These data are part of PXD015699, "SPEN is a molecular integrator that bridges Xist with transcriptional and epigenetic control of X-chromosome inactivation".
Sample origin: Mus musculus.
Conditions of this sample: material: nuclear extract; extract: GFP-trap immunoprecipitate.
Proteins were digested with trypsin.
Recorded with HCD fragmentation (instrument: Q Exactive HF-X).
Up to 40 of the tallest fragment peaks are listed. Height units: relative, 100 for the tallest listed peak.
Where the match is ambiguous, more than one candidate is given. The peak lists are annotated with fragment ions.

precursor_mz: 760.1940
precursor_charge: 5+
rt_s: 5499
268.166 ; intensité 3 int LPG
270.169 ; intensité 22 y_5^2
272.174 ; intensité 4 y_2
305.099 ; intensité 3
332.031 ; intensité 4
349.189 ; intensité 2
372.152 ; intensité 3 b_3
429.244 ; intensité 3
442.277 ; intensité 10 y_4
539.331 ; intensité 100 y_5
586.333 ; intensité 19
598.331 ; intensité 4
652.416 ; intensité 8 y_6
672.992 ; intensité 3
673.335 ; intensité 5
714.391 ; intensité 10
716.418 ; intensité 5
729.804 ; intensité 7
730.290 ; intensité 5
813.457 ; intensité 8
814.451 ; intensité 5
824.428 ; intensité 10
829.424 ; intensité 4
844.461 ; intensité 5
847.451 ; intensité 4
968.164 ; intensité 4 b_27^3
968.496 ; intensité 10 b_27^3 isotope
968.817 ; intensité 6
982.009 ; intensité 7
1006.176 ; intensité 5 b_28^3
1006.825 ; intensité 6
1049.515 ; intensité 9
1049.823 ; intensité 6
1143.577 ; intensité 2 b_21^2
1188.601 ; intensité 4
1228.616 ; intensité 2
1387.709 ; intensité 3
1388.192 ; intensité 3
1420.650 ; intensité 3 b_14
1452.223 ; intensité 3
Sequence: NEQNGAAAHVIAEDVKLLQFHVATMVDNELPGLPR - 0.90
Modified residues: none
Precursor error: -0.8 ppm
Share of listed intensity explained: 53%
Bonds covered: 9 of 34
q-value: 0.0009
Protein: DNA-directed RNA polymerase II subunit RPB1 (Polr2a, P08775)
Measured neutral mass: 3795.934 Da